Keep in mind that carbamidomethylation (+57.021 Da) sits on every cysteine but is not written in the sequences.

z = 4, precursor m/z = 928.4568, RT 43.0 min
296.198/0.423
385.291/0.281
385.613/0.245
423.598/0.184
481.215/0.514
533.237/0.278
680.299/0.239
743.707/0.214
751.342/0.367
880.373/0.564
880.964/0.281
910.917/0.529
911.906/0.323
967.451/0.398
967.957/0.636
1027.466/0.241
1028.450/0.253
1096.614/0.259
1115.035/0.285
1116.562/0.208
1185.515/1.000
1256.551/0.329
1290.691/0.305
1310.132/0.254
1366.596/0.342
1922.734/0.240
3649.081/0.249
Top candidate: SGYEVCEALKNDPATQGIPVVLLAGTFEAFDENR (very likely)
Mods: only the fixed ones
Chemical formula: C163H252N42O55S
Monoisotopic mass: 3709.7934 Da
Precursor mass error: +1.3 ppm
Explained intensity: 60%
Bonds covered: 11 of 33
Taxon: Myxococcus xanthus
Precursor neutral mass: 3709.798 Da
Peak labels: int(PVV) (296.198) | y4 (533.237) | y5 (680.299) | y6 (751.342) | y7 (880.373) | b17++ (910.917) | b18++ (967.451) | b18++ isotope (967.957) | y8 (1027.466) | b21++ (1115.035) | y10 (1185.515) | y11 (1256.551) | b12 (1366.596)

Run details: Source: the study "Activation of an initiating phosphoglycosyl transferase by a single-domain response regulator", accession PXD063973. This sample is of Myxococcus xanthus DK 1622 origin. Experimental condition: strain: DK1622 background; material: cells. The peptides result from digestion with trypsin. Spectra were acquired by HCD fragmentation; the instrument was Orbitrap Exploris 480.